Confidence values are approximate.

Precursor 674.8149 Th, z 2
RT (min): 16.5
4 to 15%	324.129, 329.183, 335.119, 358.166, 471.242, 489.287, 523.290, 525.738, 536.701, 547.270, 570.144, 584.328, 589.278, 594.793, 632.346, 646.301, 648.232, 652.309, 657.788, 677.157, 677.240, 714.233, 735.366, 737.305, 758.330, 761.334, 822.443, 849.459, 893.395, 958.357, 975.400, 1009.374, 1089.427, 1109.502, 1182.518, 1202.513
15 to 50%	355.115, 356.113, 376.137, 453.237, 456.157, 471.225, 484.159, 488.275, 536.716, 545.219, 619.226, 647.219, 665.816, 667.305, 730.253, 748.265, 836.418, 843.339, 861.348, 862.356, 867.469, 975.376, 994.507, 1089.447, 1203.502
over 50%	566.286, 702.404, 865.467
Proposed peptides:
  C[+57.0215]GHEYTINNLK (high)
Modified residues: carbamidomethylation on C1; Elemental formula: C57H89N17O19S; Calculated mass: 1347.6241 Da; Share of listed intensity explained: 54%; Backbone bonds with an ion: 10 of 10; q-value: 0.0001; Precursor neutral mass: 1347.615 Da; Order not fixed by the main ion series: none
Marked peaks:
324.129 int. GHE
355.115 b3
471.242 y4-NH3
484.159 b4
488.275 y4
536.716 b9-NH3 2+
545.219 b9 2+
566.286 y9 2+
584.328 y5-NH3
594.793 y10 2+
619.226 a5
647.219 b5
665.816 precursor-H2O 2+
702.404 y6
730.253 b6-H2O
748.265 b6
843.339 b7-H2O
861.348 b7
865.467 y7
958.357 b8-NH3
975.400 b8
994.507 y8
1089.447 b9
1202.513 b10

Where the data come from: The sample: organism: Macaca fascicularis; material: sperm. Digestion enzyme: trypsin. Instrument = timsTOF Pro.